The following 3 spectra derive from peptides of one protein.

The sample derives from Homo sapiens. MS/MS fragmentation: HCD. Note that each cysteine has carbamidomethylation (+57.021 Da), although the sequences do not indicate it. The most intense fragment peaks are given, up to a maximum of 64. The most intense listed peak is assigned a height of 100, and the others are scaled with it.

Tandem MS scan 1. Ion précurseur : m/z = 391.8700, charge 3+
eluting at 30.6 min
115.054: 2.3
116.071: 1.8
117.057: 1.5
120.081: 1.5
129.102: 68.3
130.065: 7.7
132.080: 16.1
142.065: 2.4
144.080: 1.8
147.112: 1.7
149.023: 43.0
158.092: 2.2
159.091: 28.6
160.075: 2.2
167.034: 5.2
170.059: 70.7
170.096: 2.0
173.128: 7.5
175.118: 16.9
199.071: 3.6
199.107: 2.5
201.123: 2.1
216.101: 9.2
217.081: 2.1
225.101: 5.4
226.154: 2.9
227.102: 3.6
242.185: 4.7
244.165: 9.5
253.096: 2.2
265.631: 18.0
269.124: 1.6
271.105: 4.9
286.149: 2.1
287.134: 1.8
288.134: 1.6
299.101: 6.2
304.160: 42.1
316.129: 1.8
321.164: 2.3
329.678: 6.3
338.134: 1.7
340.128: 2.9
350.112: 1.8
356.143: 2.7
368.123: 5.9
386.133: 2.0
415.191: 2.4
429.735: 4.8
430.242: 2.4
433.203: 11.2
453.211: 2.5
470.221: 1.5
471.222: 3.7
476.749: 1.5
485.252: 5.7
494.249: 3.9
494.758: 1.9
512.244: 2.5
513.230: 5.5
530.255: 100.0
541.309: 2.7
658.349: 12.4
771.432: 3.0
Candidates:
1) WESLKPEER - fairly confident
Fragment annotation:
530.255,y4
304.160,y2
159.091,immonium W
265.631,y4 2+
175.118,y1
658.349,y5
433.203,y3
173.128,int SL-CO
329.678,y5 2+
485.252,y8-H2O 2+
513.230,y4-NH3
429.735,y7 2+
242.185,int LK
199.071,int ES-H2O
227.102,int PE
771.432,y6
226.154,int KP
356.143,int PEE
512.244,y4-H2O
199.107,int PE-CO
415.191,y3-H2O
321.164,y5-NH3 2+
158.092,y1-NH3
217.081,int ES
201.123,int SL
286.149,y2-H2O
316.129,b2
287.134,y2-NH3
338.134,int PEE-H2O
288.134,a2

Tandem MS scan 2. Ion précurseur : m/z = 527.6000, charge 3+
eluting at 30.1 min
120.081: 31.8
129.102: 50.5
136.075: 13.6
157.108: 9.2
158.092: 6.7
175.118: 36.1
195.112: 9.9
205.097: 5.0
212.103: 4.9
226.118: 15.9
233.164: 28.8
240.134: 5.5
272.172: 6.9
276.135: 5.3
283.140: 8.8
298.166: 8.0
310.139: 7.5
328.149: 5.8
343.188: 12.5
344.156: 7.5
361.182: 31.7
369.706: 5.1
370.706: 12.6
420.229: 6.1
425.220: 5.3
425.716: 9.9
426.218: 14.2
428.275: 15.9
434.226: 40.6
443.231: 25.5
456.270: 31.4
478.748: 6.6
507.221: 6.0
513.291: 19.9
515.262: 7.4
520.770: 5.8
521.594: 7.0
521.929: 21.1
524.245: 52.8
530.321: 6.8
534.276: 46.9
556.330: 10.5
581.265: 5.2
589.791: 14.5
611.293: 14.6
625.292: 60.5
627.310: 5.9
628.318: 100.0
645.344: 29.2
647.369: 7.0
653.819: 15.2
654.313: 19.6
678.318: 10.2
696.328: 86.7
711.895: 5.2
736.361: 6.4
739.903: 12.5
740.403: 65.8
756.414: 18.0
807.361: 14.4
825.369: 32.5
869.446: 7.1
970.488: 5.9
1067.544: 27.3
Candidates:
1) RWIGDKEATYGER - fairly confident
Fragment annotation:
628.318,b5
696.328,y6
625.292,y5
524.245,y4
434.226,b7-H2O 2+
175.118,y1
825.369,y7
361.182,y3
456.270,b3
443.231,b7 2+
513.291,b4
756.414,b6
428.275,a3
611.293,b5-NH3
807.361,y7-H2O
136.075,immonium Y
343.188,b2
678.318,y6-H2O
157.108,y1-H2O
344.156,y3-NH3
521.594,precursor-H2O 3+
158.092,y1-NH3
478.748,b8 2+
507.221,y4-NH3
369.706,b6-H2O 2+

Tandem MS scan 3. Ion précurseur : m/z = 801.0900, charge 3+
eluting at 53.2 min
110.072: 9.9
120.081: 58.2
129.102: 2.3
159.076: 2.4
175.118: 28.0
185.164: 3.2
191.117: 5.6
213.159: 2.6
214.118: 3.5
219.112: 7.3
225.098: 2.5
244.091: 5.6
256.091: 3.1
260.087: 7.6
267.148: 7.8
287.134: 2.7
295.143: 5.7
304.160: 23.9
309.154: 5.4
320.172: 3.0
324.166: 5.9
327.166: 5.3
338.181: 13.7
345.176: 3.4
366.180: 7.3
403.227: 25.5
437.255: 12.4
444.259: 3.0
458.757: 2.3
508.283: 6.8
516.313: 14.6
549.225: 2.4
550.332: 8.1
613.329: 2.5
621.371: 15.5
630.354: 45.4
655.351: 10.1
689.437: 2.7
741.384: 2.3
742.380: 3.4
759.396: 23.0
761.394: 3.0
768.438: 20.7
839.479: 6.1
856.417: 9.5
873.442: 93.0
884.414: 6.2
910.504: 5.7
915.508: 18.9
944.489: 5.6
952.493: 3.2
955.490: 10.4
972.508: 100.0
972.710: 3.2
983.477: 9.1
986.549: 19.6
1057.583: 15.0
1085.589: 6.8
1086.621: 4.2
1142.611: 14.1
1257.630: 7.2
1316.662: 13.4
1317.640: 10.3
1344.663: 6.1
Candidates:
1) ISHVLAFFAASDGIVNENLVER - fairly confident
Fragment annotation:
972.508,y8
873.442,y7
120.081,immonium F
630.354,y5
175.118,y1
403.227,y3
304.160,y2
759.396,y6
768.438,b7
986.549,b9
915.508,b8
621.371,b6
1057.583,b10
516.313,y4
1142.611,y10
338.181,b3
1316.662,b13
437.255,b4
955.490,y8-NH3
110.072,immonium H
856.417,y7-NH3
550.332,b5
267.148,int FF-CO
260.087,int SDG
366.180,int AFF
219.112,int AF
1257.630,y11
1085.589,y9
1344.663,y12
324.166,int SHV
295.143,int FF
244.091,int NE
191.117,int AF-CO
214.118,int VN
742.380,y6-NH3
185.164,int VL-CO
320.172,b3-H2O
287.134,y2-NH3
213.159,int VL
225.098,int SH
613.329,y5-NH3
159.076,int AS
741.384,y6-H2O

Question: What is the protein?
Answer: Ribonucleoside-diphosphate reductase subunit M2 (RRM2, P31350).

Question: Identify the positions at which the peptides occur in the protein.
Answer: WESLKPEER (116-124), ISHVLAFFAASDGIVNENLVER (127-148), RWIGDKEATYGER (212-224).

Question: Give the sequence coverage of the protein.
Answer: 44 of the 389 residues, or 11%.